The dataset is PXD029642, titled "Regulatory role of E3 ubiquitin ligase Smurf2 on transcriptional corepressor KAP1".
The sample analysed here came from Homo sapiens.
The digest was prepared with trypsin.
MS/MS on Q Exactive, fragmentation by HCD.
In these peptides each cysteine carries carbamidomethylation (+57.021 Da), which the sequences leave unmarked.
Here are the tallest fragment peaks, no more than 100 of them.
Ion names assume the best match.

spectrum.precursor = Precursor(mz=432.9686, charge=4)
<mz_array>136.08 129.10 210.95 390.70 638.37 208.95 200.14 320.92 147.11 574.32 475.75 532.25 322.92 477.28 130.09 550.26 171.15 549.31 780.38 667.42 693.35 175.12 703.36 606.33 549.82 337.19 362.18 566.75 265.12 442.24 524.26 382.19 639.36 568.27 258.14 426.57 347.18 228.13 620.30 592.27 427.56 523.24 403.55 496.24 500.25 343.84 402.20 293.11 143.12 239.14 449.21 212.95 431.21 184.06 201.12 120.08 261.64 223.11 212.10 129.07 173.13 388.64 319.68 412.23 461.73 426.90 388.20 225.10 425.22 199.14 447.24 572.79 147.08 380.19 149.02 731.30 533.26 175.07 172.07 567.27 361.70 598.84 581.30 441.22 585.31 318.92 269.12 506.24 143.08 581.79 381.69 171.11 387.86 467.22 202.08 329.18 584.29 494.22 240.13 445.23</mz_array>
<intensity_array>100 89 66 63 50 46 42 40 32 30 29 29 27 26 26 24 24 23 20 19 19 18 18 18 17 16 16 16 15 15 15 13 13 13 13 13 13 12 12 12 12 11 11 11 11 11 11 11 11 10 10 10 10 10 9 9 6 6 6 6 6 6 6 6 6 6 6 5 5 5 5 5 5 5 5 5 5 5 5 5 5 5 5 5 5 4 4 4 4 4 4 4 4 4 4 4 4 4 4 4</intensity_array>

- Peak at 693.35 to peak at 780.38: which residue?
  The spacing of 87.03 matches serine (S), whose residue mass is 87.03.

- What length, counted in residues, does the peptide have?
  Length: 16 residues.

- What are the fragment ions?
  y1 +K at 147.11, y4 +SSR at 477.28, y4(2+) at 239.14, y5 +E at 606.33, y6 +S at 693.35, y6(2+) at 347.18, y7 +S at 780.38, y7(2+) at 390.70, y8(2+) +L at 447.24, y9(2+) +G at 475.75, y11(2+) +PN at 581.30, y11(3+) at 387.86, y14(3+) +HST at 496.24, b3 +ELH at 380.19, b4 +S at 467.22, b5 +T at 568.27, y1-H2O at 129.10, y1-NH3 at 130.09, y7-H2O(2+) at 381.69, y10-NH3(2+) at 524.26, y11-NH3(2+) at 572.79, b3-H2O at 362.18, b4-H2O at 449.21, b5-H2O at 550.26, GLS-H2O internal at 240.13, GLS internal at 258.14, PNG internal at 269.12, y11(3+) iso1 at 388.20

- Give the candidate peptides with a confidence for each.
  - ELHSTPNGLSSESSRK 0.99